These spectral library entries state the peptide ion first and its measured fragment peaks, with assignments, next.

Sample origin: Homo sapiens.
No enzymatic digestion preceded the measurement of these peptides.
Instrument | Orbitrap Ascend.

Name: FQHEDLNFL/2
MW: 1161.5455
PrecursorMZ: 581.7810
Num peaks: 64
110.072 6 imm H
120.081 100 imm F
129.103 5
132.102 7 y1
133.086 6
136.076 15
150.059 4
166.053 22
182.082 4
187.108 23
201.124 8
209.104 5
215.103 7
215.139 4
233.151 7
234.124 4
249.099 4 int HE-H2O
265.122 10
267.109 4 int HE
279.170 25 y2
295.165 4
330.180 4
340.145 4
366.168 5
371.158 3
371.680 4
380.160 4
382.137 7 int HED
413.194 7 b3
420.190 6
434.186 4 b7-NH3++
436.702 4
442.699 8 b7++
466.232 4
485.213 4
510.197 3 int QHED
516.230 7 b8++
542.240 10 b4
550.266 9
609.266 13
639.253 7 b5-H2O
657.264 22 b5
660.429 3
666.348 8
717.442 19
742.349 4 a6
756.327 4
770.351 29 b6
788.322 3
816.517 5
839.370 9
856.396 8 a7
866.379 5 b7-H2O
867.368 11 b7-NH3
869.398 6
884.391 98 b7
901.350 5
947.548 6
948.467 6
986.438 34
1014.429 5 b8-NH3
1031.462 33 b8
1123.881 4
1161.647 27
Certainty: 0.99